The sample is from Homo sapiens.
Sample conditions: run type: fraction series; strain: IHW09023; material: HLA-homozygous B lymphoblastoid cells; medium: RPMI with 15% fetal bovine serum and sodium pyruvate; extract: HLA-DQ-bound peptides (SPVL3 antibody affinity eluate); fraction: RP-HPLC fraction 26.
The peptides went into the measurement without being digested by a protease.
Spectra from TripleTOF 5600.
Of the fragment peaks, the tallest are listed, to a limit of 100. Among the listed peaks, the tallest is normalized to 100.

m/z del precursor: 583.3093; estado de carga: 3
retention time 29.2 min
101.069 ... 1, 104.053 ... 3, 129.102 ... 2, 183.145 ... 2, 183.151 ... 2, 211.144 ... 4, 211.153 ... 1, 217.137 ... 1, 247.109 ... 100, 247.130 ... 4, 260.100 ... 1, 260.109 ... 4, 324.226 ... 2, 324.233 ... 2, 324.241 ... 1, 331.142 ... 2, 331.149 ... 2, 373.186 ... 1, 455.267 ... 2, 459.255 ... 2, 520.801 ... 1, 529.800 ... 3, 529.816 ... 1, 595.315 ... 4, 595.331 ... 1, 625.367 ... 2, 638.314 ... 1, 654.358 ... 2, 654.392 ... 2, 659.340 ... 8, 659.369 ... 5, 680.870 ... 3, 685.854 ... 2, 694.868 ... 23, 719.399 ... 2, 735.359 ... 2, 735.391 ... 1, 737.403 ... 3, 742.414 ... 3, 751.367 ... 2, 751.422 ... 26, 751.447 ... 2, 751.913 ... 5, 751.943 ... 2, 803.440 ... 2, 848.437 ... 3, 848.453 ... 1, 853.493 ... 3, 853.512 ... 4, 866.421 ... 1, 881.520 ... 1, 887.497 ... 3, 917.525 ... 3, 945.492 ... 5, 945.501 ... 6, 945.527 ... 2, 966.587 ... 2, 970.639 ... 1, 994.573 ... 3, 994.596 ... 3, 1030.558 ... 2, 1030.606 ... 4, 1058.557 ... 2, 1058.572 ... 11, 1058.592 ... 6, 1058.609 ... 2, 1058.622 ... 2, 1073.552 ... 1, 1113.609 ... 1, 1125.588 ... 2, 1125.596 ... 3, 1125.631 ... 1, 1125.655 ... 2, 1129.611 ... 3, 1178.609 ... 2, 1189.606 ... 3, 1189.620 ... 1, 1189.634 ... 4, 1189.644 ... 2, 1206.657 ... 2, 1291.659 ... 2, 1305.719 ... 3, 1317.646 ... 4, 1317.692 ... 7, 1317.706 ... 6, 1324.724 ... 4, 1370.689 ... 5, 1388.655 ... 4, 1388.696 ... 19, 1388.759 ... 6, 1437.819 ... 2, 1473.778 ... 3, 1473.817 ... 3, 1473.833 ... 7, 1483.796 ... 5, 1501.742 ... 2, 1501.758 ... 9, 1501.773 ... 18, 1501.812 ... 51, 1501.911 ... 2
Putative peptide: KM[Oxidation]RMATPLLMQALPM
Reliability: possible, 55%
Other possibilities: KMRM[Oxidation]ATPLLMQALPM [possible, 40%]
Protein match: HLA class II histocompatibility antigen gamma chain (CD74, P04233); Location: 106-120; Species: Homo sapiens; Precursor neutral mass: 1746.906 Da
Peaks accounted for (top candidate):
ion	m/z
Imm-Q	101.069
Imm-M	104.053
int(PL-CO)	183.151
int(PL)	211.144
y2	247.109
int(MQ)	260.109
int(PLL)	324.226
int(MQA)	331.142
int(LMQ)	373.186
int(PLLM)	455.267
b9-H2O++	520.801
b9++	529.800
b10++	595.315
int(PLLMQA)	654.358
b11++	659.340
b12-H2O++	685.854
b12++	694.868
b6	735.359
b13-H2O++	742.414
b13++	751.422
b13++ M+1	751.913
y7	803.440
b8	945.501
b9-CH4SO	994.596
a9	1030.606
b9	1058.592
b10-CH4SO	1125.631
b10	1189.620
b11	1317.692
b12-CH4SO	1324.724
b12-H2O	1370.689
b12	1388.696
b13-CH4SO	1437.819
a13	1473.817
b13-H2O	1483.796
b13	1501.812